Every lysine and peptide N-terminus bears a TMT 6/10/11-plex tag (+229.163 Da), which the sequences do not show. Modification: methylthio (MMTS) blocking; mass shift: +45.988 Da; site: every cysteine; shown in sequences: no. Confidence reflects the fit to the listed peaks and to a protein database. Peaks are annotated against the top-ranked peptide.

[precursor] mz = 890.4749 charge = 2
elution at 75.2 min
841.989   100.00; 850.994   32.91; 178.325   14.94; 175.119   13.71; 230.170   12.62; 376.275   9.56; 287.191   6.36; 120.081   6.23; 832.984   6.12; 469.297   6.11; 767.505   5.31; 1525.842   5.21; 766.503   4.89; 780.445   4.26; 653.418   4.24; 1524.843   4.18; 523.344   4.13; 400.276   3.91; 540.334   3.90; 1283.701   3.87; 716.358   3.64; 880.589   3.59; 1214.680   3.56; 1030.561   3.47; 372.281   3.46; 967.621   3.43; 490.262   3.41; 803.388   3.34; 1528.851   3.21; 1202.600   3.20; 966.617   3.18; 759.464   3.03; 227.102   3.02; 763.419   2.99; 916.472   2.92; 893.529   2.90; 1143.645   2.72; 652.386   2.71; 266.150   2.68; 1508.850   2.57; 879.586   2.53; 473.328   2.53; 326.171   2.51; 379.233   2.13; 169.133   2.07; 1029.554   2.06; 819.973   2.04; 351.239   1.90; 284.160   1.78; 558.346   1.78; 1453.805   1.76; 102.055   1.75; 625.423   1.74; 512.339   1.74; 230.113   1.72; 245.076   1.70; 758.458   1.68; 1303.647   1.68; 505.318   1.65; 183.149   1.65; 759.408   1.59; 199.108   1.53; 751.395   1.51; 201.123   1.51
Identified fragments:
175.119  y1
490.262  y4
716.358  y6
803.388  y7
916.472  y8
1029.554  y9
287.191  b1
400.276  b2
751.395  b5
469.297  b3-H3PO4
540.334  b4-H3PO4
653.418  b5-H3PO4
766.503  b6-H3PO4
879.586  b7-H3PO4
966.617  b8-H3PO4
1143.645  b9-H2O
372.281  a2
102.055  E immonium
230.170  intact tag
967.621  b8-H3PO4 isotope
Match: GIS(+79.97)ALLLSPEVTDR
ID confidence: 0.99
Elemental formula: C72[13C]4H132N18[15N]O27P
Theoretical neutral mass: 1778.9382 Da
Matched intensity: 25%
Cleavages seen: 8 of 13
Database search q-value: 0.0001
Neutral mass: 1778.935 Da
Residues the ladder does not order: S3-L5, P9-E10, V11-D13

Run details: The origin of the sample is Mus musculus. Sample details: strain: C57BL/6J; material: quadriceps muscle; extract: TiO2 phosphopeptide enrichment (acetyl-lysine flow-through); sex: male; mixed groups: young, aged, aged + Corylin, pooled reference. Enzyme: trypsin. Acquisition was done on Orbitrap Fusion Lumos.